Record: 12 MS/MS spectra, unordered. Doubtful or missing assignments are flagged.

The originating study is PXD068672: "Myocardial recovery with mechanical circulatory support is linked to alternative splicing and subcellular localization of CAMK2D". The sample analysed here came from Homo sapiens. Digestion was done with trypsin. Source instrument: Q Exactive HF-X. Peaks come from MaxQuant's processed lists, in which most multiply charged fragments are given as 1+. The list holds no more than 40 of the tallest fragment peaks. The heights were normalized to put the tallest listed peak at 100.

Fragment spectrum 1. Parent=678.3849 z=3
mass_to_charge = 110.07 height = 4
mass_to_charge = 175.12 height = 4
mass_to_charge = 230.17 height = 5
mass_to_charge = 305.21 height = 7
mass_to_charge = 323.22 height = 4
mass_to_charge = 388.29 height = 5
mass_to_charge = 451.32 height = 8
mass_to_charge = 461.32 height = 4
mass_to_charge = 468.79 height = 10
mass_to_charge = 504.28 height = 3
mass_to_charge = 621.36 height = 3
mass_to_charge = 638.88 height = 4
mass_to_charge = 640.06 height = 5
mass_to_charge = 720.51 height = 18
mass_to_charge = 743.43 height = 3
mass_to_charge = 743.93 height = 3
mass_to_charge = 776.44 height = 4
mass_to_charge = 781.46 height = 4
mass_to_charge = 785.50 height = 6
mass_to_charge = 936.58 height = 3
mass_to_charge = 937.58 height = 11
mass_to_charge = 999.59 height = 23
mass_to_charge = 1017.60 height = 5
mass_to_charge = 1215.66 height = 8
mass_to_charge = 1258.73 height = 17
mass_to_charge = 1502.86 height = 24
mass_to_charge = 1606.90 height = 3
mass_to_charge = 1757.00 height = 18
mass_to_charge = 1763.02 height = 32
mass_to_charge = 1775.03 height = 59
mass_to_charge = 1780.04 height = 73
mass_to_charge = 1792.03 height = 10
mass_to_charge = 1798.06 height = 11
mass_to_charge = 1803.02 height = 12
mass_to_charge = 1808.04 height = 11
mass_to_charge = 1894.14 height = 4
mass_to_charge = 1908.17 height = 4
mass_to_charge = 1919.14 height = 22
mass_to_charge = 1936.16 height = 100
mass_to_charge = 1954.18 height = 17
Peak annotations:
mz,ion
451.32,y1+ +K(tmtpro)
720.51,y3+ +IR
936.58,y5+ +SE
468.79,y5++
461.32,b1+ +(tmtpro)-R
785.50,b4-H3PO4+
999.59,b6-H3PO4+
1215.66,b8-H3PO4+
305.21,cleaved tag
Candidates:
- (tmtpro)-RQIT(ph)VDSEIRK(tmtpro) - strong, 90%
Molecular formula: C72[13C]14H152N21[15N]4O28P
Bond coverage: 4 of 10

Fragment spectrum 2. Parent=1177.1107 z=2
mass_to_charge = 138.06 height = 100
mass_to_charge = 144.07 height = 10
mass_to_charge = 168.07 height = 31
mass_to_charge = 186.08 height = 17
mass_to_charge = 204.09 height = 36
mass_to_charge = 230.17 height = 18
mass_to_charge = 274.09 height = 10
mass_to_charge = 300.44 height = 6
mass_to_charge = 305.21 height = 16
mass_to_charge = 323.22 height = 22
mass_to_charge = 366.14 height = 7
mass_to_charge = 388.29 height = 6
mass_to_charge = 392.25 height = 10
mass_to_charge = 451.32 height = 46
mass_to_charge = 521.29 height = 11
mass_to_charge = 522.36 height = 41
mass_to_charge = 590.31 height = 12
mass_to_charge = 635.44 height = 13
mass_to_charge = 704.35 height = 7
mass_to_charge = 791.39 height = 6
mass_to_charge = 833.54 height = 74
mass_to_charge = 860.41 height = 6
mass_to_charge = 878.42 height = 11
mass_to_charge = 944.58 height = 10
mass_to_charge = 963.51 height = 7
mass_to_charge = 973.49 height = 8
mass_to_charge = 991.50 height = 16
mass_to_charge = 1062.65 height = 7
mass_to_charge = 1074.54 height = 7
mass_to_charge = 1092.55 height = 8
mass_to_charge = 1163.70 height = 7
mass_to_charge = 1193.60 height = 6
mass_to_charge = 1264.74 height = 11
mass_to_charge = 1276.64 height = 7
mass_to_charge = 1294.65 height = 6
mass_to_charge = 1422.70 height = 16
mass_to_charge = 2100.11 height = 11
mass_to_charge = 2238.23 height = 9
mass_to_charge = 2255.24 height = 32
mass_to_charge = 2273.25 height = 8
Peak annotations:
mz,ion
451.32,y1+ +K(tmtpro)
522.36,y2+ +A
635.44,y3+ +I
833.54,y5+ +PT
1062.65,y7+ +TQ
1163.70,y8+ +T
1264.74,y9+ +T
392.25,b1+ +(tmtpro)-S
521.29,b2+ +E
944.58,y6-NH3+
590.31,b3-H3PO4+
704.35,b4-H3PO4+
791.39,b5-H3PO4+
878.42,b6-H3PO4+
991.50,b7-H3PO4+
1092.55,b8-H3PO4+
1193.60,b9-H3PO4+
1294.65,b10-H3PO4+
1422.70,b11-H3PO4+
305.21,cleaved tag
Candidates:
- (tmtpro)-SES(ph)NSSITTTQPTIAK(tmtpro) - moderate, 80%
- (tmtpro)-SESNS(ph)SITTTQPTIAK(tmtpro) - very weak, 15%
- (tmtpro)-SESNSS(ph)ITTTQPTIAK(tmtpro) - very weak, 5%
The peaks do not settle the modification site.

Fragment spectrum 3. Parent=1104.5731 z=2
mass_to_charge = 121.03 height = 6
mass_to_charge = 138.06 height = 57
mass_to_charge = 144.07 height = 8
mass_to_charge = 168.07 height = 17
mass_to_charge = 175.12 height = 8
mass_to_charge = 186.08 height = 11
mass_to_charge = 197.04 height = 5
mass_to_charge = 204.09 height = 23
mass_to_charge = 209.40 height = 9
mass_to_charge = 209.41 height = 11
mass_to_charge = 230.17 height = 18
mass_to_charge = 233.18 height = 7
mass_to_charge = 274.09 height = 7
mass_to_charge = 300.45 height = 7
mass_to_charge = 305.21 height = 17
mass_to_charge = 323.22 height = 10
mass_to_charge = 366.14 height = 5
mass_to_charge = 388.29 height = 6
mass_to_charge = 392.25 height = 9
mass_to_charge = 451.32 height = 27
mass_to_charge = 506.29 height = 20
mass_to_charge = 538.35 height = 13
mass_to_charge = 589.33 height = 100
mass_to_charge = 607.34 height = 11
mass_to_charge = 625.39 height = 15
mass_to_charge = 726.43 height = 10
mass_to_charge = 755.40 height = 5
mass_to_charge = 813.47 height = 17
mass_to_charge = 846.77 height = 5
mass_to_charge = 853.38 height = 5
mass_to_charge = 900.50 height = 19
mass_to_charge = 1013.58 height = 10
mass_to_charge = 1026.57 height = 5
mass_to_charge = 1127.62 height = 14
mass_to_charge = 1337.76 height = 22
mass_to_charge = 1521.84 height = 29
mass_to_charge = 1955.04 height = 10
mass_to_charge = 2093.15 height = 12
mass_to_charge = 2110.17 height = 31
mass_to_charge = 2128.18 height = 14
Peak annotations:
mz,ion
451.32,y1+ +K(tmtpro)
538.35,y2+ +S
625.39,y3+ +S
726.43,y4+ +T
813.47,y5+ +S
900.50,y6+ +S
1013.58,y7+ +L
1127.62,y8+ +N
1337.76,y10+ +PL
1521.84,y12+ +PS
392.25,b1+ +(tmtpro)-S
506.29,b2+ +N
589.33,b3-H3PO4+
853.38,b5-H2O+
305.21,cleaved tag
Candidates:
- (tmtpro)-SNT(ph)PSPLNLSSTSSK(tmtpro) - moderate, 75%
- (tmtpro)-SNTPS(ph)PLNLSSTSSK(tmtpro) - very weak, 25%
The peaks do not settle the modification site.

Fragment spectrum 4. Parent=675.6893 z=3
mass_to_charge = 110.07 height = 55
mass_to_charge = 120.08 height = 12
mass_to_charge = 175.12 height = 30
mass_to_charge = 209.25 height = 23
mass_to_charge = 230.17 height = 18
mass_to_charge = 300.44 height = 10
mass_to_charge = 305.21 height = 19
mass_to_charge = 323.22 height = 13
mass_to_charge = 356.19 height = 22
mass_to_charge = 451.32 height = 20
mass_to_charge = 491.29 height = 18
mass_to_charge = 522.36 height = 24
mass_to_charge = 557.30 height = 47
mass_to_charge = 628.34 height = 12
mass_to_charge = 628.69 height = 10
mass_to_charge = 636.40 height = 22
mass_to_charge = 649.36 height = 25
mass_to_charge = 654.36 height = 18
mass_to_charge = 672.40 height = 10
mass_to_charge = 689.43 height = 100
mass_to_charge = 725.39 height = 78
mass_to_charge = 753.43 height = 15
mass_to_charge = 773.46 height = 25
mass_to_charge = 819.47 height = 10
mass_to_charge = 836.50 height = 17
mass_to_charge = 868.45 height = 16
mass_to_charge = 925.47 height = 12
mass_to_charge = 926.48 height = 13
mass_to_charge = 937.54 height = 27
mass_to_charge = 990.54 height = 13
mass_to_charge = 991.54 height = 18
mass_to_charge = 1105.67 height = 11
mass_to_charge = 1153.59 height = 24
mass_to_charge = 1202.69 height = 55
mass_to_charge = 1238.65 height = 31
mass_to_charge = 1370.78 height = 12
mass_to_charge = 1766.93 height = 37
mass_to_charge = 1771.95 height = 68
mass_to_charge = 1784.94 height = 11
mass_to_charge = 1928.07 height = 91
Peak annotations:
mz,ion
175.12,y1+ +R
557.30,y5+
628.34,y6+ +A
725.39,y7+ +P
689.43,b3+ +(tmtpro)-RID
836.50,b4+ +F
937.54,b5+ +T
356.19,y3-NH3+
990.54,y10-H3PO4+
1238.65,y12-H3PO4+
672.40,b3-NH3+
819.47,b4-NH3+
1202.69,b8-H3PO4+
1370.78,b10-H3PO4+
120.08,immonium F
305.21,cleaved tag
Candidates:
- (tmtpro)-RIDFTPVS(ph)PAPSPTR - very strong, 99%
Molecular formula: C81[13C]7H143N22[15N]2O28P
Bond coverage: 7 of 14

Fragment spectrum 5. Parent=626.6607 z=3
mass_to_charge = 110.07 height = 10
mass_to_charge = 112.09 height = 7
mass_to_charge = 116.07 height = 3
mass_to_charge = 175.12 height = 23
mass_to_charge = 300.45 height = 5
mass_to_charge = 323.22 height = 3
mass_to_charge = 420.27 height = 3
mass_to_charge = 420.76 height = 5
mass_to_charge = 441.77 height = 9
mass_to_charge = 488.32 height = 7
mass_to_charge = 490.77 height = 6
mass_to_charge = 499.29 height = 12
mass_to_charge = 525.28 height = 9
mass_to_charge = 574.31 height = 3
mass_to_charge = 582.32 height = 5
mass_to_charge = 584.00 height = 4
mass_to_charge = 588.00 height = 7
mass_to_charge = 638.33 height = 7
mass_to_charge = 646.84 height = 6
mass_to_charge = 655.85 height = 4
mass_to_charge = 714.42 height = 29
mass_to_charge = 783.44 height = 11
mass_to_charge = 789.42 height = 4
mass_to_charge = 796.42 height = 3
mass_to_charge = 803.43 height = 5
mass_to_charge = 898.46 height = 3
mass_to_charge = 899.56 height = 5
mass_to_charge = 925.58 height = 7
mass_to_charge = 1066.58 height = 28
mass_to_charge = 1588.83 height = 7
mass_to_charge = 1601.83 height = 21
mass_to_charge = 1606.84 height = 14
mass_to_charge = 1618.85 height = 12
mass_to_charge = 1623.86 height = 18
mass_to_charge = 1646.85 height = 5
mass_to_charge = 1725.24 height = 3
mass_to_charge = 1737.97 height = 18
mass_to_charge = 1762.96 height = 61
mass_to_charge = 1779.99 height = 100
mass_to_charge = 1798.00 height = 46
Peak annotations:
mz,ion
175.12,y1+ +R
488.32,y4+ +ILS
714.42,y6+ +PE
441.77,b4++
499.29,b5++ +D
783.44,y7-H3PO4+
490.77,b5-NH3++
1066.58,b6-H3PO4+
582.32,b7-H3PO4++
646.84,b8-H3PO4++
110.07,immonium H
112.09,immonium R-NH3
Candidates:
- (tmtpro)-RQHRDS(ph)PEILSR - very strong, 99%
Molecular formula: C69[13C]7H130N25[15N]2O26P
Bond coverage: 5 of 11

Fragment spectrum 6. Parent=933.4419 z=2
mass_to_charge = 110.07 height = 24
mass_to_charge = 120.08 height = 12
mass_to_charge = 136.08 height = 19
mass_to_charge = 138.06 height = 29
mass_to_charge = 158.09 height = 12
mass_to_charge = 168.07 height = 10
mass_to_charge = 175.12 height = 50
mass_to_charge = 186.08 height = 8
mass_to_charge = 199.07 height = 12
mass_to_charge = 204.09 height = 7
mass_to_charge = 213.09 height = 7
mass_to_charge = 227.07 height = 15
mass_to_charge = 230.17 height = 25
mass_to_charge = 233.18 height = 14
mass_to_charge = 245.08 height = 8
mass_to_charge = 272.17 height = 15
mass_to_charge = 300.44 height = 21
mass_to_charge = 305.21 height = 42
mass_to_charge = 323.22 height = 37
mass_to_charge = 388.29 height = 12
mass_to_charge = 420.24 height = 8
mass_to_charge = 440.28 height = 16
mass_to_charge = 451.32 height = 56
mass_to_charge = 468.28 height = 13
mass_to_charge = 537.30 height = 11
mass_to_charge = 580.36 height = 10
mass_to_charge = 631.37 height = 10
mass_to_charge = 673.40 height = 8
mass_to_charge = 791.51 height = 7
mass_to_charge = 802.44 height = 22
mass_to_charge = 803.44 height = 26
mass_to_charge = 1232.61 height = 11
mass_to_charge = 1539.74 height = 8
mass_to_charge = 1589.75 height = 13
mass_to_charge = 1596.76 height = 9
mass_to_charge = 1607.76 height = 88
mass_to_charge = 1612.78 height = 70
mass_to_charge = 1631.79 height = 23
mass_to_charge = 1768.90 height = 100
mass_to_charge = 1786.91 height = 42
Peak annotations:
mz,ion
175.12,y1+ +R
673.40,y6+
802.44,y7+ +E
468.28,b1+ +(tmtpro)-Y
158.09,y1-NH3+
537.30,b2-H3PO4+
440.28,a1+
136.08,immonium Y
305.21,cleaved tag
Candidates:
- (tmtpro)-YS(ph)WQDEIVQGTR - strong, 90%
Molecular formula: C73[13C]7H122N19[15N]2O28P
Bond coverage: 4 of 11

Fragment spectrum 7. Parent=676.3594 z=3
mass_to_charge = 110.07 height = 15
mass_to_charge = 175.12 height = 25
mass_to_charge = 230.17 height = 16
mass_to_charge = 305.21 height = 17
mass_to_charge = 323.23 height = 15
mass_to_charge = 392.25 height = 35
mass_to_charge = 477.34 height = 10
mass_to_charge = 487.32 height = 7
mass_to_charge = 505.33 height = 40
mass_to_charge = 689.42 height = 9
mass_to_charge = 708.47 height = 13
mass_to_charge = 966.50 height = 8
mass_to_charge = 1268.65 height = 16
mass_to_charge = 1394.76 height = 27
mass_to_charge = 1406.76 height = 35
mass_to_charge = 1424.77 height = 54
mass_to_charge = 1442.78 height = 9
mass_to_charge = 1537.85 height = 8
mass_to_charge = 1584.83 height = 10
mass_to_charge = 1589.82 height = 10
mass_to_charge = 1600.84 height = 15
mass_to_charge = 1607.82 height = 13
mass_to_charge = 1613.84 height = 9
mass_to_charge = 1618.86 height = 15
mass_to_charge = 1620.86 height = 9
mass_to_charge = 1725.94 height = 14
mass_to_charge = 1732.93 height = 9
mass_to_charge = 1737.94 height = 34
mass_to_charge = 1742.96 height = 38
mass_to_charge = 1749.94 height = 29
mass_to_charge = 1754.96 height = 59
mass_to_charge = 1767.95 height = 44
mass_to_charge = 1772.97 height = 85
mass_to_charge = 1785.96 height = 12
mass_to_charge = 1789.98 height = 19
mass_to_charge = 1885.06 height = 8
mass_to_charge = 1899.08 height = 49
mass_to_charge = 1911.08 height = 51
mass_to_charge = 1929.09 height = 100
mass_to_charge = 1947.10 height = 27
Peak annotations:
mz,ion
175.12,y1+ +R
708.47,y3+ +TK(tmtpro)
392.25,b1+ +(tmtpro)-S
505.33,b2+ +L
689.42,b4+ +PS
1424.77,y11-H3PO4+
1537.85,y12-H3PO4+
487.32,b2-H2O+
477.34,a2+
305.21,cleaved tag
Candidates:
- (tmtpro)-SLPSTSSTSS(ph)TK(tmtpro)R - very weak, 25%
- (tmtpro)-SLPSTS(ph)STSSTK(tmtpro)R - very weak, 15%
- (tmtpro)-SLPSTSSTS(ph)STK(tmtpro)R - very weak, 15%
- (tmtpro)-SLPST(ph)SSTSSTK(tmtpro)R - very weak, 15%
The peaks do not settle the modification site.

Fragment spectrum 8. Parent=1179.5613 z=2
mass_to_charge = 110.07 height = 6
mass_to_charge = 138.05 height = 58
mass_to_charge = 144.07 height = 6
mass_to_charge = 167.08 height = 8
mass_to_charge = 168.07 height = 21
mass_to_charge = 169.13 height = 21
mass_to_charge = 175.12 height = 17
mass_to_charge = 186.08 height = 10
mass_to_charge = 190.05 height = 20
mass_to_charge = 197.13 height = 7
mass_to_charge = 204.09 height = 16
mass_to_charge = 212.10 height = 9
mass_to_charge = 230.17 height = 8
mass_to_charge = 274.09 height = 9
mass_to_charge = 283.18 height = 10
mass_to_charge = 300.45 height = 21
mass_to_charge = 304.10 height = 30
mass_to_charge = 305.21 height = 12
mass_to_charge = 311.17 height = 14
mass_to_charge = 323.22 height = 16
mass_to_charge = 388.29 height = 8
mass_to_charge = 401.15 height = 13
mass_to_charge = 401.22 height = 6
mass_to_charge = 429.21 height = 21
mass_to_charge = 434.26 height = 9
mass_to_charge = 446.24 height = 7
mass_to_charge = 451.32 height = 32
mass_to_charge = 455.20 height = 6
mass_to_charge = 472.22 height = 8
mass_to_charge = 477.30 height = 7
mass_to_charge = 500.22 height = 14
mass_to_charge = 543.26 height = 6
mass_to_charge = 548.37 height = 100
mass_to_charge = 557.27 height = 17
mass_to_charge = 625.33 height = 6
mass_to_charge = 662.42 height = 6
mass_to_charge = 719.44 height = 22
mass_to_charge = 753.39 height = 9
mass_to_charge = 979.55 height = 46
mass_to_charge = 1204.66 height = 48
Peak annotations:
mz,ion
451.32,y1+ +K(tmtpro)
548.37,y2+ +P
662.42,y3+ +N
719.44,y4+ +G
979.55,y6+ +PY
1204.66,y9+ +PGA
190.05,b1+ +(ac)-M(ox)
304.10,b2+ +N
401.15,b3+ +P
500.22,b4+ +V
472.22,a4+
169.13,int(PV-CO)
197.13,int(PV)
212.10,int(NP)
311.17,int(NPV)
543.26,int(PGAPYG)
305.21,cleaved tag
Candidates:
- (ac)-M(ox)NPVYS(ph)PVQPGAPYGNPK(tmtpro) - strong, 90%
- (ac)-M(ox)NPVY(ph)SPVQPGAPYGNPK(tmtpro) - very weak, 5%
The peaks do not settle the modification site.
Molecular formula: C97[13C]7H158N23[15N]2O33PS
Bond coverage: 10 of 17

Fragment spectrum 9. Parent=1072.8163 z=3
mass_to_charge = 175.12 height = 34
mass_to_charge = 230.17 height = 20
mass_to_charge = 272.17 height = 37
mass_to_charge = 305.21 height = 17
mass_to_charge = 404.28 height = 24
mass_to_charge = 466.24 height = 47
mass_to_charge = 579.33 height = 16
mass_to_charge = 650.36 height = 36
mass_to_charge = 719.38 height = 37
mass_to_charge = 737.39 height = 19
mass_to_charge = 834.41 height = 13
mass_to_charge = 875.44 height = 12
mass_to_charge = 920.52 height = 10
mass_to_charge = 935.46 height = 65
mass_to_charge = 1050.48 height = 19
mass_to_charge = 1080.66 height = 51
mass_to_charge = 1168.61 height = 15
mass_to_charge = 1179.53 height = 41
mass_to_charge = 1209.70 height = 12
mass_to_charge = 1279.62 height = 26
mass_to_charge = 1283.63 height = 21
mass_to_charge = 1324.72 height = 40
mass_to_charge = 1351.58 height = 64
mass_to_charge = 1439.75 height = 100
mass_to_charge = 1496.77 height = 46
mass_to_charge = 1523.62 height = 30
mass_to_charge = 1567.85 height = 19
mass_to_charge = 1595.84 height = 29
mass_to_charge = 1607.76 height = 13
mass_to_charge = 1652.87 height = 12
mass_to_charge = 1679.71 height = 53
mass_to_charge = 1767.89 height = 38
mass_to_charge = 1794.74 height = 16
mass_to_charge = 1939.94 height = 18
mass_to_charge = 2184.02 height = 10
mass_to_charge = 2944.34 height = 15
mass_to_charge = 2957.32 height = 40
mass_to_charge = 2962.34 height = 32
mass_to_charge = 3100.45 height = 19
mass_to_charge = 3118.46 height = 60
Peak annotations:
mz,ion
175.12,y1+ +R
466.24,y4+ +GSF
579.33,y5+ +I
650.36,y6+ +A
404.28,b1+ +(tmtpro)-V
1080.66,b4+ +K(tmtpro)ED
1209.70,b5+ +E
1324.72,b6+ +D
1439.75,b7+ +D
1496.77,b8+ +G
1595.84,b9+ +V
1652.87,b10+ +G
1767.89,b11+ +D
1939.94,b13+ +GD
2184.02,b15+ +ED
719.38,y7-H3PO4+
834.41,y8-H3PO4+
935.46,y9-H3PO4+
1050.48,y10-H3PO4+
1179.53,y11-H3PO4+
1351.58,y13-H3PO4+
1523.62,y15-H3PO4+
1679.71,y17-H3PO4+
1794.74,y18-H3PO4+
875.44,b11-H2O++
2944.34,b23-H3PO4+
1567.85,a9+
305.21,cleaved tag
Candidates:
- (tmtpro)-VK(tmtpro)EDEDDGVGDGDEDTDS(ph)AIGSFR - strong, 95%
Molecular formula: C117[13C]14H205N30[15N]4O57P
Bond coverage: 15 of 23

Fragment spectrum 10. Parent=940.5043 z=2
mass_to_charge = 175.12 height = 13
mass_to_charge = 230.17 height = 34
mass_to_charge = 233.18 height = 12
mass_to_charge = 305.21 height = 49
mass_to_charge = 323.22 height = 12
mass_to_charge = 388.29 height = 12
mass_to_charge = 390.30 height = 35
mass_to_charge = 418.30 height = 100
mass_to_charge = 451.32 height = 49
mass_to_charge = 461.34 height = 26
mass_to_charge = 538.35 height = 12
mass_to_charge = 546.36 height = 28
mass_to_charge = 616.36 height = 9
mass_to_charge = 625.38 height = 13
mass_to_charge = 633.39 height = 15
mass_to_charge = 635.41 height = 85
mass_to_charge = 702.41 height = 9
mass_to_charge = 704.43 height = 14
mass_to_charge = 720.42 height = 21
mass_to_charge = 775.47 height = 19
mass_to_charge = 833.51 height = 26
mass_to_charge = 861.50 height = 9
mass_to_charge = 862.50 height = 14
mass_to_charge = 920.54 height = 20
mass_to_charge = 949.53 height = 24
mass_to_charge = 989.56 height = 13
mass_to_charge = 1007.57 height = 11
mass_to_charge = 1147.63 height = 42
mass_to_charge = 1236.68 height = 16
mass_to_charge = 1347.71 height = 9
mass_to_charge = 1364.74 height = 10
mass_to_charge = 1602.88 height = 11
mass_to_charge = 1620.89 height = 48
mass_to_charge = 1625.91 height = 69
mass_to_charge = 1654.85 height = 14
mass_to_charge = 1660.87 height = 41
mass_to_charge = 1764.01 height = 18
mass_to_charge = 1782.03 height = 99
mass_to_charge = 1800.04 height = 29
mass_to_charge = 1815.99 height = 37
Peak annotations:
mz,ion
451.32,y1+ +K(tmtpro)
538.35,y2+ +S
635.41,y3+ +P
418.30,b1+ +(tmtpro)-I
546.36,b2+ +Q
633.39,b3+ +S
720.42,b4+ +S
833.51,b5+ +L
920.54,b6+ +S
1007.57,b7+ +S
704.43,y4-H3PO4+
775.47,y5-H3PO4+
862.50,y6-H3PO4+
949.53,y7-H3PO4+
1236.68,y10-H3PO4+
1364.74,y11-H3PO4+
616.36,b3-NH3+
702.41,b4-H2O+
989.56,b7-H2O+
1147.63,b9-H3PO4+
390.30,a1+
305.21,cleaved tag
Candidates:
- (tmtpro)-IQSSLSSAS(ph)PSK(tmtpro) - very strong, 99%
Molecular formula: C65[13C]14H137N16[15N]4O29P
Bond coverage: 10 of 11

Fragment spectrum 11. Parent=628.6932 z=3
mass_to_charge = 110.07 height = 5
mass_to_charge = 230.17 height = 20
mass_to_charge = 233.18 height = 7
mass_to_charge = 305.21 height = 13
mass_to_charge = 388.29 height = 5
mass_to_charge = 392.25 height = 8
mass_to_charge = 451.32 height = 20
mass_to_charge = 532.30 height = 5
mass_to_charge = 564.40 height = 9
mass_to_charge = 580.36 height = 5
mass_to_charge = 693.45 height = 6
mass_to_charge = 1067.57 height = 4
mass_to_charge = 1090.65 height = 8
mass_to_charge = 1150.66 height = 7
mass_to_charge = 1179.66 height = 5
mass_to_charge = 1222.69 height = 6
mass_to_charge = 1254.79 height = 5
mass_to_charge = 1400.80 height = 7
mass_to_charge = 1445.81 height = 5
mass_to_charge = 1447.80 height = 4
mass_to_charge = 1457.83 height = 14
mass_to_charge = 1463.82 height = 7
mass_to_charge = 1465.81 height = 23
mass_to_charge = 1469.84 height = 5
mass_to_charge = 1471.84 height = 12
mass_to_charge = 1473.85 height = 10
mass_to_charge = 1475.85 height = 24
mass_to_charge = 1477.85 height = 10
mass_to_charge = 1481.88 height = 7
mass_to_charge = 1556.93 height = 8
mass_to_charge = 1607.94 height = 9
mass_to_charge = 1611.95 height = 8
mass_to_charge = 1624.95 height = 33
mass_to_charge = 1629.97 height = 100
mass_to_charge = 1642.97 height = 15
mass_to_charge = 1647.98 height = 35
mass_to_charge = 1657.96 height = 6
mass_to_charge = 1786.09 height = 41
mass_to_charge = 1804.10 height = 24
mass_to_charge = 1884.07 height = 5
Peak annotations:
mz,ion
451.32,y1+ +K(tmtpro)
564.40,y2+ +L
693.45,y3+ +E
1254.79,y5+ +K(tmtpro)E
392.25,b1+ +(tmtpro)-S
532.30,b3-H3PO4+
1222.69,b6-H3PO4+
1884.07,precursor+
305.21,cleaved tag
Candidates:
- (tmtpro)-SAS(ph)K(tmtpro)EELK(tmtpro) - strong, 90%
Molecular formula: C61[13C]21H142N13[15N]6O27P
Bond coverage: 5 of 7

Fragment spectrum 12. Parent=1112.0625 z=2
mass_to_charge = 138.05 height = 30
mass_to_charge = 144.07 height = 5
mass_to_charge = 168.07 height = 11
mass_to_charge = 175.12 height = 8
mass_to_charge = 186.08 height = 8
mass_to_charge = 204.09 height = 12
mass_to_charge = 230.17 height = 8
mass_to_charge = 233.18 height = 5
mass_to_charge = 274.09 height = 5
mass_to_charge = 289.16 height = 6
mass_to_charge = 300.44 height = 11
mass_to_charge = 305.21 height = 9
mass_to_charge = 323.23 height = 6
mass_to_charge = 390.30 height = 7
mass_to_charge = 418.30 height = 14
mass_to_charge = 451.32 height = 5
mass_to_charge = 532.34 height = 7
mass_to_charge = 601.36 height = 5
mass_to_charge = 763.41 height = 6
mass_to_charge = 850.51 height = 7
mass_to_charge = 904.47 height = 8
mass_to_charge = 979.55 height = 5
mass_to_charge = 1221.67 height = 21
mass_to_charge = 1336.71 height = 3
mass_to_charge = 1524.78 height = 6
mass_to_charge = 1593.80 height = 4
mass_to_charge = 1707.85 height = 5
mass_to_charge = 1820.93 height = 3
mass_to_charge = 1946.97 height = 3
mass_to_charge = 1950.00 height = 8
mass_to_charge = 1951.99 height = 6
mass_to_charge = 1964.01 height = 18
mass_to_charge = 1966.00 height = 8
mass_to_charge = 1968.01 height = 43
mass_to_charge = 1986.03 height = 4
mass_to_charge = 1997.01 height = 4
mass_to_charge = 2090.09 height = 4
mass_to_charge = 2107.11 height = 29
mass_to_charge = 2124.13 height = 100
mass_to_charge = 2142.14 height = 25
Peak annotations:
mz,ion
175.12,y1+ +R
289.16,y2+ +N
850.51,y4+ +K(tmtpro)E
979.55,y5+ +E
1221.67,y7+ +IE
1336.71,y8+ +D
1524.78,y10+ +TS
418.30,b1+ +(tmtpro)-L
532.34,b2+ +N
1593.80,y11-H3PO4+
1707.85,y12-H3PO4+
601.36,b3-H3PO4+
904.47,b6-H3PO4+
390.30,a1+
305.21,cleaved tag
Candidates:
- (tmtpro)-LNS(ph)TSDIEEK(tmtpro)ENR - very strong, 98%
Molecular formula: C77[13C]14H154N21[15N]4O36P
Bond coverage: 9 of 12